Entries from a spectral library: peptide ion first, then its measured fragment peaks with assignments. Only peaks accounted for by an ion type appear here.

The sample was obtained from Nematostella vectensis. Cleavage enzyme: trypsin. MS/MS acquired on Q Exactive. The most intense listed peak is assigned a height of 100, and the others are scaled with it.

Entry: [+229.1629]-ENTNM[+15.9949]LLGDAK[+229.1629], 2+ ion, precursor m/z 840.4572
230.169 | 96 "cleaved tag"; 331.216 | 15 "a1"; 359.211 | 29 "b1"
376.274 | 38 "y1"; 445.259 | 7 "a2"; 447.311 | 100 "y2"
473.254 | 16 "b2"; 546.308 | 8 "a3"; 562.337 | 11 "y3"
574.300 | 11 "b3"; 619.358 | 40 "y4"; 660.350 | 16 "a4"
688.344 | 17 "b4"; 732.443 | 24 "y5"; 771.380 | 15 "b5-64"
831.946 | 10 "prec-17^2+"; 835.379 | 6 "b5"; 845.527 | 14 "y6"
884.465 | 21 "b6-64"; 928.563 | 12 "y7-64"; 948.460 | 8 "b6"
997.548 | 16 "b7-64"; 1042.603 | 7 "y8-64"; 1143.650 | 6 "y9-64"
1169.597 | 41 "b9-64"; 1233.594 | 6 "b9"; 1257.690 | 12 "y10-64"
Probability: 99%

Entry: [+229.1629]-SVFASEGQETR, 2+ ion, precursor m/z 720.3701
101.071 | 17 "immonium Q"; 102.055 | 12 "immonium E"; 112.087 | 16 "immonium R-17"
158.092 | 23 "y1-17"; 175.119 | 88 "y1"; 230.170 | 100 "cleaved tag"
259.139 | 11 "y2-17"; 276.166 | 70 "y2"; 289.207 | 15 "a1"
317.201 | 46 "b1"; 388.275 | 16 "a2"; 416.270 | 26 "b2"
563.337 | 23 "b3"; 590.288 | 27 "y5"; 634.375 | 18 "b4"
806.359 | 8 "y7"; 850.450 | 11 "b6"; 877.398 | 8 "y8"
1024.467 | 11 "y9"; 1035.535 | 7 "b8"
Probability: 99%

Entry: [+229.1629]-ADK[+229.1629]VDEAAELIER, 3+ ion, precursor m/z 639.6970
102.055 | 8 "immonium E"; 112.087 | 13 "immonium R-17"; 158.092 | 7 "y1-17"
175.119 | 95 "y1"; 230.170 | 34 "cleaved tag"; 243.134 | 6 "int. EL"
273.212 | 4 "a1"; 287.134 | 5 "y2-17"; 301.207 | 9 "b1"
304.161 | 6 "y2"; 387.248 | 9 "b3^2+"; 416.234 | 27 "b2"
436.784 | 9 "b4^2+"; 530.330 | 15 "y4"; 730.409 | 5 "y6"
801.445 | 16 "y7"; 930.487 | 36 "y8"; 987.586 | 86 "b5"
1045.509 | 11 "y9"; 1116.629 | 23 "b6"; 1144.581 | 4 "y10"
1159.672 | 9 "a7"; 1187.665 | 22 "b7"; 1230.707 | 5 "a8"
1258.705 | 25 "b8"; 1359.751 | 12 "a9"; 1387.745 | 100 "b9"
1500.828 | 47 "b10"; 1616.861 | 6 "y12"
Probability: 99%

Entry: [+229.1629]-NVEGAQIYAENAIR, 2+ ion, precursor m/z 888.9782
112.087 | 7 "immonium R-17"; 136.075 | 29 "immonium Y"; 158.092 | 16 "y1-17"
175.119 | 84 "y1"; 186.087 | 6 "int. NA"; 230.170 | 95 "cleaved tag"
235.107 | 6 "int. YA"; 271.175 | 12 "y2-17"; 315.129 | 8 "int. AEN"
316.218 | 22 "a1"; 344.212 | 100 "b1"; 359.238 | 8 "y3"
386.168 | 6 "int. EGAQ"; 415.286 | 37 "a2"; 443.281 | 41 "b2"
456.255 | 14 "y4-17"; 473.282 | 41 "y4"; 544.328 | 13 "a3"
572.323 | 45 "b3"; 629.344 | 25 "b4"; 672.386 | 12 "a5"
673.361 | 10 "y6"; 700.381 | 38 "b5"; 800.446 | 8 "a6"
828.439 | 72 "b6"; 836.424 | 19 "y7"; 879.967 | 14 "prec-18^2+"
913.528 | 7 "a7"; 941.523 | 47 "b7"; 949.510 | 16 "y8"
1077.567 | 19 "y9"; 1104.586 | 23 "b8"; 1148.608 | 11 "y10"
1175.624 | 15 "b9"; 1205.624 | 66 "y11"; 1304.667 | 16 "b10"
1316.658 | 7 "y12-18"; 1334.668 | 55 "y12"; 1418.704 | 11 "b11"
1433.734 | 35 "y13"; 1489.745 | 8 "b12"
Probability: 99%